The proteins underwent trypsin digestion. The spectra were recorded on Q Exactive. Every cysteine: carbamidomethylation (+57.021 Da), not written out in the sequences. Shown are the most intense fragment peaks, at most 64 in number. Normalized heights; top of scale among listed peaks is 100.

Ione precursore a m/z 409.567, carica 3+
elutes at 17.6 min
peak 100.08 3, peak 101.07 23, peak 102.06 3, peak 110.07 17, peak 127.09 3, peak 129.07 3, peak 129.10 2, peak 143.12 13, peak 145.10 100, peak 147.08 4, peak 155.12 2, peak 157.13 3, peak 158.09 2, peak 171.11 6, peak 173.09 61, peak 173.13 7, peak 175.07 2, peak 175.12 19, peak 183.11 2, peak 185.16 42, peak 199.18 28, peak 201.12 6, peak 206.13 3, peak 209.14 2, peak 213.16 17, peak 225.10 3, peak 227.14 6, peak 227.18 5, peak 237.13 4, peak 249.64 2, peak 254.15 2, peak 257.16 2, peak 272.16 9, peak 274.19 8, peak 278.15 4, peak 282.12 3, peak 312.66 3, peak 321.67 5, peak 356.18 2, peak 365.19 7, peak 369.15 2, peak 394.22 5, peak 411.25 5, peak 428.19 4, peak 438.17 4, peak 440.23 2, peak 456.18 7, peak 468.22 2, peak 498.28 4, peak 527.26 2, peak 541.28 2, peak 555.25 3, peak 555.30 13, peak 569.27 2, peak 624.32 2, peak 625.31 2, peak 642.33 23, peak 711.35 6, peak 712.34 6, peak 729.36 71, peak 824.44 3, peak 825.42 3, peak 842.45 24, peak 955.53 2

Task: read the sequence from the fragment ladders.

The precursor's neutral mass is 1225.679 Da, given m/z 409.567 and charge 3+.

y-ion ladder, read starting at the C-terminus, from H2O plus a proton (19.018):
y1 175.12: +156.10 = R
y2 274.19: +99.07 = V
y3 411.25: +137.06 = H
y4 498.28: +87.03 = S
y5 555.30: +57.02 = G
y6 642.33: +87.03 = S
y7 729.36: +87.03 = S
y8 842.45: +113.09 = L/I
y9 955.53: +113.08 = L/I
Going from the last y ion to the whole peptide (MH+): 271.16 = unidentified residues

Reading the b ions from the N-terminus, with a proton (1.007) as the start:
b2 173.09: +172.08 = a mass that would fit A + T
b3 272.16: +99.07 = V

Together the steps give <gap 172.08>VLLSSGSHVR, with each open stretch written as its mass. L is written for L/I.

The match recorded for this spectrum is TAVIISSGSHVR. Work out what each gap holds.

TA weighs 172.085, for the gap of 172.08.
Calculated mass 1225.678 Da; observed 1225.679 Da.

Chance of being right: 99%
Fragment ions:
m/z 110.07: Imm-H
m/z 143.12: int(AV-CO)
m/z 145.10: a2
m/z 147.08: int(SS-CO)
m/z 158.09: y1-NH3
m/z 171.11: int(AV)
m/z 173.09: b2
m/z 173.13: int(IS-CO)
m/z 175.07: int(SS)
m/z 175.12: y1
m/z 183.11: int(IS-H2O)
m/z 185.16: int(VI-CO)
m/z 199.18: int(II-CO)
m/z 201.12: int(IS)
m/z 206.13: y3^2+
m/z 209.14: int(HV-CO)
m/z 213.16: int(VI)
m/z 225.10: int(SH)
m/z 227.18: int(II)
m/z 237.13: int(HV)
m/z 249.64: y4^2+
m/z 254.15: b3-H2O
m/z 257.16: y2-NH3
m/z 272.16: b3
m/z 274.19: y2
m/z 278.15: y5^2+
m/z 282.12: int(GSH)
m/z 312.66: y6-H2O^2+
m/z 321.67: y6^2+
m/z 356.18: y7-H2O^2+
m/z 365.19: y7^2+
m/z 369.15: int(SGSH)
m/z 394.22: y3-NH3
m/z 411.25: y3
m/z 498.28: y4
m/z 555.30: y5
m/z 624.32: y6-H2O
m/z 625.31: y6-NH3
m/z 642.33: y6
m/z 711.35: y7-H2O
m/z 712.34: y7-NH3
m/z 729.36: y7
m/z 824.44: y8-H2O
m/z 825.42: y8-NH3
m/z 842.45: y8
m/z 955.53: y9